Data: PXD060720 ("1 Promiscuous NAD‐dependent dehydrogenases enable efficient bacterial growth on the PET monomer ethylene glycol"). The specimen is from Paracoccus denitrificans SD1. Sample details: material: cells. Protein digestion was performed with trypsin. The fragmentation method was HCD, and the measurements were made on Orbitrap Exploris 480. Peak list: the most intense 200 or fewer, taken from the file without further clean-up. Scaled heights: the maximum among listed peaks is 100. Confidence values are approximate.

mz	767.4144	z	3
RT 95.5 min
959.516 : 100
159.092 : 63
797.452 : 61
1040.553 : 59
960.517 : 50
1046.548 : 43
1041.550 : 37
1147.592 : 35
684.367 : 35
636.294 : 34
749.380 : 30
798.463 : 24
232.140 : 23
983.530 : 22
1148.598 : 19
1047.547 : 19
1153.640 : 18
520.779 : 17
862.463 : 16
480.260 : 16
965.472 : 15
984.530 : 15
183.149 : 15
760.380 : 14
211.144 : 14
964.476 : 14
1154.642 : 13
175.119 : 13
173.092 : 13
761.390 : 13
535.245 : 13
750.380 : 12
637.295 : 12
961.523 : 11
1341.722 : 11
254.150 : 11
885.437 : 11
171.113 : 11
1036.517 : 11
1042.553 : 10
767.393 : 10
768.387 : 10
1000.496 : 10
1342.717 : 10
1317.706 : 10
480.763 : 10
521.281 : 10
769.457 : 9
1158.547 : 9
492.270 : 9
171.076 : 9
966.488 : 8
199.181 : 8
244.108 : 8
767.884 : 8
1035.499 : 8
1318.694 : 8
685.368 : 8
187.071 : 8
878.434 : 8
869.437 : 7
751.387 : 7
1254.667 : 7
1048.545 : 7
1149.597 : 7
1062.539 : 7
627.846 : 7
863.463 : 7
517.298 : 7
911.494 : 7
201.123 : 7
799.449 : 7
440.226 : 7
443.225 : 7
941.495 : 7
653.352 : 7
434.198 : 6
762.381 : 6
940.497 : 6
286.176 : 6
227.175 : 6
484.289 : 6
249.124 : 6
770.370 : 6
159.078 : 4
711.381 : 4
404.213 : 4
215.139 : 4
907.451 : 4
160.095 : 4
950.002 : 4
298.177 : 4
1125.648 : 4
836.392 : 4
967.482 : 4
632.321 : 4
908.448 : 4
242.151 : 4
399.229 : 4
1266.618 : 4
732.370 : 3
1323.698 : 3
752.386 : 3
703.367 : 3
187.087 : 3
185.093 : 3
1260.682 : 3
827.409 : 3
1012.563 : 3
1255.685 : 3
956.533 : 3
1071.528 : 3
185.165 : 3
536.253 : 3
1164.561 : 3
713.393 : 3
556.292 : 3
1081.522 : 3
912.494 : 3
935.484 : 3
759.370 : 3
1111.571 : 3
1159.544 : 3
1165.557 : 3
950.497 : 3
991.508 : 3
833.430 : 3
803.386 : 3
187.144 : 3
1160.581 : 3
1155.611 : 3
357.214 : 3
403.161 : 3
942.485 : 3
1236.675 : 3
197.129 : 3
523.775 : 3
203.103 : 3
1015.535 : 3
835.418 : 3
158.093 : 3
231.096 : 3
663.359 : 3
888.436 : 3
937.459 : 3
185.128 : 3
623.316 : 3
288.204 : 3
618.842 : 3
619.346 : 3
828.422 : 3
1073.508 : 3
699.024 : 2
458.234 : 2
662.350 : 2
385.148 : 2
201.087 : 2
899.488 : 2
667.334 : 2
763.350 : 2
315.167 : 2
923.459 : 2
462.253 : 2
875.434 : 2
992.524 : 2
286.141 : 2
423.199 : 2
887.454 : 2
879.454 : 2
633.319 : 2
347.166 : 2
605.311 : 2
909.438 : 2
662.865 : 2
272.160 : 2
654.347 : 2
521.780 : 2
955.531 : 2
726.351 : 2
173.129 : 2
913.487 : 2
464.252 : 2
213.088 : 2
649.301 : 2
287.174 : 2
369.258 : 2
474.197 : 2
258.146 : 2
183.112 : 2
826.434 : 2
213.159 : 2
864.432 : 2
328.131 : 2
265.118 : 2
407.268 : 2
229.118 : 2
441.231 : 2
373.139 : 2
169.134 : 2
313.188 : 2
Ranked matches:
* RVLDAEIWGLTSPLLTTSDGR, 99%
Mods: none
Molecular formula: C101H166N28O33
Error: +1.8 ppm
Share of listed intensity explained: 71%
Backbone bonds with an ion: 17 of 20
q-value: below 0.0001
Organism: Paracoccus denitrificans
Neutral mass: 2299.221 Da
Stretches of unproven order: R1-L3, A5-E6
Peak labels: 959.516 -> y(9), 159.092 -> imm W, 797.452 -> b(7), 1040.553 -> b(9), 960.517 -> y(9) iso1, 1046.548 -> y(10), 1041.550 -> b(9) iso1, 1147.592 -> y(11), 684.367 -> b(6), 636.294 -> y(6), 749.380 -> y(7), 798.463 -> b(7) iso1, 232.140 -> y(2), 983.530 -> b(8), 1148.598 -> y(11) iso1, 1047.547 -> y(10) iso1, 1153.640 -> b(10), 520.779 -> b(9)²⁺, 862.463 -> y(8), 480.260 -> y(9)²⁺, 984.530 -> b(8) iso1, 183.149 -> PL-CO internal, 211.144 -> PL internal, 1154.642 -> b(10) iso1, 175.119 -> y(1), 173.092 -> AE-CO internal, 535.245 -> y(5), 750.380 -> y(7) iso1, 637.295 -> y(6) iso1, 961.523 -> y(9) iso2, 1341.722 -> b(12), 254.150 -> GLT-H2O internal, 171.113 -> GL internal, 1042.553 -> b(9) iso2, 1342.717 -> b(12) iso1, 1317.706 -> y(13), 480.763 -> y(9)²⁺ iso1, 521.281 -> b(9)²⁺ iso1, 769.457 -> a(7), 492.270 -> b(8)²⁺, 966.488 -> y(18)²⁺, 199.181 -> LL-CO internal, 244.108 -> WG internal, 685.368 -> b(6) iso1, 187.071 -> DA internal, 751.387 -> y(7) iso2, 1048.545 -> y(10) iso2, 1149.597 -> y(11) iso2, 627.846 -> b(11)²⁺, 863.463 -> y(8) iso1, 201.123 -> LD-CO internal, 941.495 -> y(9)-H2O, 434.198 -> y(4), 227.175 -> LL internal, 484.289 -> b(4), 159.078 -> DA-CO internal, 711.381 -> b(13)-NH3²⁺, 215.139 -> LT internal, 160.095 -> imm W iso1, 298.177 -> SPL internal, 1125.648 -> a(10), 399.229 -> b(7)²⁺, 1323.698 -> b(12)-H2O, 752.386 -> y(7) iso3, 185.093 -> SP internal, 1260.682 -> y(12), 1012.563 -> a(9), 185.165 -> VL-CO internal, 536.253 -> y(5) iso1, 187.144 -> LT-CO internal, 942.485 -> y(9)-NH3, 1236.675 -> b(11)-H2O, 197.129 -> LT-H2O internal, 523.775 -> y(10)²⁺, 203.103 -> TT internal, 158.093 -> y(1)-NH3, 618.842 -> b(11)-H2O²⁺, 619.346 -> b(11)-H2O²⁺ iso1, 662.350 -> b(12)-H2O²⁺, 201.087 -> AE internal, 667.334 -> b(6)-NH3, 286.141 -> TSP internal, 347.166 -> y(3), 272.160 -> GLT internal, 521.780 -> b(9)²⁺ iso2, 955.531 -> a(8), 369.258 -> b(3), 213.159 -> VL internal, 229.118 -> LD internal